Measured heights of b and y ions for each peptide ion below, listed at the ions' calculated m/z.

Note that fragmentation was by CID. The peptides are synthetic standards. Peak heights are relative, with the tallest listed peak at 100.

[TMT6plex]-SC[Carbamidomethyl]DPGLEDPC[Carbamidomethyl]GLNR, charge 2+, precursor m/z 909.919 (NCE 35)
1644.72:2.00% [b13+] 1227.58:64.01% [y11+] 1103.49:77.98% [b8+] 988.46:5.00% [b7+] 859.42:2.00% [b6+] 831.38:4.00% [y7+] 716.35:100.00% [y6+] 592.26:70.02% [b3+]
477.23:2.00% [b2+]

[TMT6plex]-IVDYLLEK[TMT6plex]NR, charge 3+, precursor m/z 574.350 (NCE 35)
1075.62:4.00% [b7+] 946.58:3.00% [b6+] 888.55:3.00% [y5+] 833.50:11.00% [b5+] 775.46:7.00% [y4+] 773.97:24.00% [b9++] 720.41:14.00% [b4+] 716.94:14.00% [b8++]
689.90:14.00% [y9++] 646.42:2.00% [y3+] 640.36:5.00% [y8++] 582.85:100.00% [y7++] 557.35:81.98% [b3+] 501.32:4.00% [y6++] 444.78:6.00% [y5++] 442.32:4.00% [b2+]
388.23:3.00% [y4++] 343.25:7.00% [b1+] 323.71:14.00% [y3++] 175.12:3.00% [y1+]

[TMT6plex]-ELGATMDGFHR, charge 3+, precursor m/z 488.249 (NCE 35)
1151.56:2.00% [b9+] 1004.49:4.00% [b8+] 947.47:11.00% [b7+] 863.38:4.00% [y7+] 832.44:6.00% [b6+] 762.34:29.00% [y6+] 701.40:77.00% [b5+] 644.81:22.00% [b10++]
631.29:100.00% [y5+] 600.36:64.99% [b4+] 529.32:17.00% [b3+] 516.27:66.02% [y4+] 496.22:3.00% [y9++] 472.30:13.00% [b2+] 467.71:12.00% [y8++] 459.25:21.00% [y3+]
432.20:33.01% [y7++] 381.67:27.00% [y6++] 359.21:9.00% [b1+] 316.15:15.00% [y5++] 312.18:20.00% [y2+] 258.64:33.01% [y4++] 230.13:8.00% [y3++] 175.12:9.00% [y1+]
156.59:4.00% [y2++]

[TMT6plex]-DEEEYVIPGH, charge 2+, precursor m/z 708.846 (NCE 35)
1261.61:8.00% [b9+] 1107.54:100.00% [b7+] 994.46:25.00% [b6+] 895.39:7.00% [b5+] 732.32:4.00% [b4+] 685.37:3.00% [y6+] 603.28:2.00% [b3+] 423.24:5.00% [y4+]
345.20:1.00% [b1+] 310.15:48.00% [y3+] 213.10:2.00% [y2+]

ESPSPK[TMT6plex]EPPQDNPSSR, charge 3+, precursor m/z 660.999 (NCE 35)
997.47:25.00% [y9+] 984.52:17.00% [b7+] 900.42:4.00% [y8+] 882.96:8.00% [y14++] 834.43:2.00% [y13++] 790.92:23.00% [y12++] 768.38:4.00% [b12++] 711.36:4.00% [b11++]
675.31:2.00% [y6+] 653.85:1.00% [b10++] 563.76:1.00% [y10++] 560.28:7.00% [y5+] 541.29:1.00% [b8++] 499.24:100.00% [y9++] 492.76:6.00% [b7++] 450.71:2.00% [y8++]
446.24:6.00% [y4+] 401.17:2.00% [b4+]

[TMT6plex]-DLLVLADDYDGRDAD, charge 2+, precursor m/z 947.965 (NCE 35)
1550.73:14.00% [y14+] 1437.65:5.00% [y13+] 1419.72:2.00% [b11+] 1362.70:28.00% [b10+] 1324.57:10.00% [y12+] 1247.67:5.00% [b9+] 1225.50:18.99% [y11+] 1112.41:13.00% [y10+]
1084.61:36.01% [b8+] 1041.38:8.00% [y9+] 969.58:25.00% [b7+] 926.35:100.00% [y8+] 881.45:66.02% [b14++] 854.55:17.00% [b6+] 845.93:50.00% [b13++] 811.32:45.00% [y7+]
788.41:22.00% [b12++] 783.52:46.00% [b5+] 775.87:5.00% [y14++] 719.33:4.00% [y13++] 670.43:33.01% [b4+] 662.79:3.00% [y12++] 648.26:5.00% [y6+] 613.25:3.00% [y11++]
571.37:28.00% [b3+] 556.71:2.00% [y10++] 533.23:41.99% [y5+] 476.21:1.00% [y4+] 458.28:15.00% [b2+] 345.20:16.00% [b1+]

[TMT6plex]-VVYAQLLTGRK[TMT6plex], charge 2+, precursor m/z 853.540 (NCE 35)
1377.84:98.00% [y10+] 1330.80:42.99% [b10+] 1278.77:100.00% [y9+] 1174.70:4.00% [b9+] 1117.68:18.99% [b8+] 1115.71:68.02% [y8+] 1044.67:50.00% [y7+] 1016.63:50.98% [b7+]
916.61:38.99% [y6+] 903.55:56.98% [b6+] 803.53:83.01% [y5+] 790.47:56.01% [b5+] 690.45:58.98% [y4+] 689.42:33.01% [y10++] 665.91:21.00% [b10++] 662.41:47.00% [b4+]
639.89:11.00% [y9++] 591.37:52.98% [b3+] 589.40:36.01% [y3+] 532.38:6.00% [y2+] 522.84:1.00% [y7++] 428.31:64.01% [b2+] 376.28:52.98% [y1+] 329.24:64.01% [b1+]

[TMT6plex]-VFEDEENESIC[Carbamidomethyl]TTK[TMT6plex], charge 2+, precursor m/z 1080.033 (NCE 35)
1830.83:20.00% [y13+] 1783.79:3.00% [b13+] 1683.76:9.00% [y12+] 1682.74:3.00% [b12+] 1581.69:6.00% [b11+] 1554.72:18.99% [y11+] 1439.69:52.00% [y10+] 1421.66:21.00% [b10+]
1310.65:21.00% [y9+] 1308.58:14.00% [b9+] 1221.55:33.01% [b8+] 1181.60:31.01% [y8+] 1092.50:12.00% [b7+] 1067.56:13.00% [y7+] 978.46:32.01% [b6+] 938.52:48.00% [y6+]
851.49:16.00% [y5+] 849.42:20.00% [b5+] 738.40:43.99% [y4+] 720.38:100.00% [b4+] 605.35:18.99% [b3+] 578.37:16.00% [y3+] 477.32:15.00% [y2+] 476.31:12.00% [b2+]
376.28:15.00% [y1+] 329.24:10.00% [b1+]

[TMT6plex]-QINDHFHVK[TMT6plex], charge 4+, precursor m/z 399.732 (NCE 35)
984.51:3.00% [b6+] 837.44:1.00% [b5+] 759.47:2.00% [y4+] 700.38:10.00% [b4+] 619.85:2.00% [y8++] 612.40:7.00% [y3+] 585.36:4.00% [b3+] 563.30:32.01% [y7++]
561.29:100.00% [b7++] 506.28:22.00% [y6++] 492.76:11.00% [b6++] 475.34:26.00% [y2+] 471.31:16.00% [b2+] 448.77:26.00% [y5++] 419.22:9.00% [b5++] 413.57:54.98% [y8+++]
407.55:11.00% [b8+++] 380.24:22.00% [y4++] 376.28:85.01% [y1+] 375.87:16.00% [y7+++] 374.53:18.99% [b7+++] 358.23:35.01% [b1+] 337.86:6.00% [y6+++] 306.71:3.00% [y3++]
299.51:34.01% [y5+++] 238.18:18.01% [y2++]

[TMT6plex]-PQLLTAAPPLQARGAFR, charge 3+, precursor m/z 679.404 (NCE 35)
1254.71:1.30% [y12+] 1183.67:3.90% [y11+] 1112.63:19.48% [y10+] 1021.62:2.60% [b8+] 1015.58:12.99% [y9+] 931.55:93.51% [b16++] 924.57:100.00% [b7+] 918.53:19.48% [y8+]
858.01:27.27% [b15++] 855.49:28.56% [y16++] 853.53:67.53% [b6+] 822.49:7.79% [b14++] 805.44:6.49% [y7+] 793.98:19.48% [b13++] 791.46:42.85% [y15++] 782.50:33.76% [b5+]
734.92:44.17% [y14++] 681.45:10.39% [b4+] 627.86:27.27% [y12++] 606.35:6.49% [y5+] 592.34:28.56% [y11++] 568.37:83.11% [b3+] 556.82:90.92% [y10++] 508.29:10.39% [y9++]
459.77:3.90% [y8++] 455.28:44.17% [b2+] 450.25:23.38% [y4+] 403.23:1.30% [y7++] 393.22:3.90% [y3+] 339.20:6.49% [y6++] 327.22:1.30% [b1+] 322.19:2.60% [y2+]
225.63:1.30% [y4++]

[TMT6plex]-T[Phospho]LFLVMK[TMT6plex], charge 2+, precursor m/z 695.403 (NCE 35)
1014.53:15.00% [b6+] 979.62:100.00% [y6+] 883.49:37.01% [b5+] 866.54:75.98% [y5+] 784.42:34.01% [b4+] 719.47:68.02% [y4+] 671.34:37.01% [b3+] 606.38:64.99% [y3+]
524.27:8.00% [b2+] 507.32:85.01% [y2+] 411.18:35.01% [b1+] 376.28:36.01% [y1+]

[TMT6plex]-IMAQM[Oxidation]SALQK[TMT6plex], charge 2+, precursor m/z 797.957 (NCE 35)
1252.66:68.02% [y9+] 1219.64:48.00% [b9+] 1121.62:35.01% [y8+] 1091.58:43.99% [b8+] 1050.58:38.99% [y7+] 978.49:30.00% [b7+] 922.52:30.00% [y6+] 907.46:10.00% [b6+]
820.43:18.99% [b5+] 775.49:85.01% [y5+] 688.46:35.01% [y4+] 673.39:72.02% [b4+] 626.83:2.00% [y9++] 617.42:56.01% [y3+] 561.31:2.00% [y8++] 545.33:87.01% [b3+]
504.33:70.02% [y2+] 474.29:77.98% [b2+] 376.28:100.00% [y1+] 343.25:79.98% [b1+]

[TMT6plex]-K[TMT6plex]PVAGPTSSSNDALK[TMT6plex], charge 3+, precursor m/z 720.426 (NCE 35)
1572.84:3.00% [y14+] 1376.72:2.00% [y12+] 1305.68:6.00% [y11+] 1248.66:4.00% [y10+] 1196.74:2.00% [b8+] 1151.61:4.00% [y9+] 1109.71:3.00% [b7+] 1050.56:13.00% [y8+]
963.53:17.00% [y7+] 911.61:13.00% [b5+] 892.50:27.00% [b14++] 876.50:22.00% [y6+] 854.59:14.00% [b4+] 835.96:37.01% [b13++] 800.44:100.00% [b12++] 789.47:28.00% [y5+]
786.93:15.00% [y14++] 783.55:10.00% [b3+] 742.93:18.99% [b11++] 688.86:5.00% [y12++] 685.91:29.00% [b10++] 684.48:2.00% [b2+] 675.42:16.00% [y4+] 653.35:5.00% [y11++]
642.39:22.00% [b9++] 624.84:5.00% [y10++] 598.87:27.00% [b8++] 587.43:33.01% [b1+] 576.31:4.00% [y9++] 560.40:50.98% [y3+] 555.36:26.00% [b7++] 504.83:4.00% [b6++]
489.36:25.00% [y2+] 456.31:16.00% [b5++] 427.80:18.01% [b4++] 392.28:13.00% [b3++] 376.28:37.99% [y1+] 294.22:7.00% [b1++] 280.70:4.00% [y3++]

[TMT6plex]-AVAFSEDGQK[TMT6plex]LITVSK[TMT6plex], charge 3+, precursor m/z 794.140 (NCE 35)
1431.93:2.00% [y9+] 1246.85:1.00% [y7+] 1134.56:5.00% [b9+] 1040.61:23.00% [y15++] 1006.50:2.00% [b8+] 1003.07:8.00% [b15++] 991.07:31.01% [y14++] 959.56:7.00% [b14++]
955.55:21.00% [y13++] 949.48:64.99% [b7+] 910.02:8.00% [b13++] 889.59:16.00% [y6+] 882.02:16.00% [y12++] 859.50:42.99% [b12++] 838.50:4.00% [y11++] 834.46:8.00% [b6+]
802.96:33.01% [b11++] 776.51:21.00% [y5+] 773.98:15.00% [y10++] 746.41:37.99% [b10++] 716.47:100.00% [y9++] 705.41:5.00% [b5+] 687.96:3.00% [y8++] 663.42:36.01% [y4+]
623.93:10.00% [y7++] 618.38:12.00% [b4+] 562.38:10.00% [y3+] 471.31:13.00% [b3+] 463.31:23.00% [y2+] 400.28:14.00% [b2+] 376.28:7.00% [y1+] 301.21:11.00% [b1+]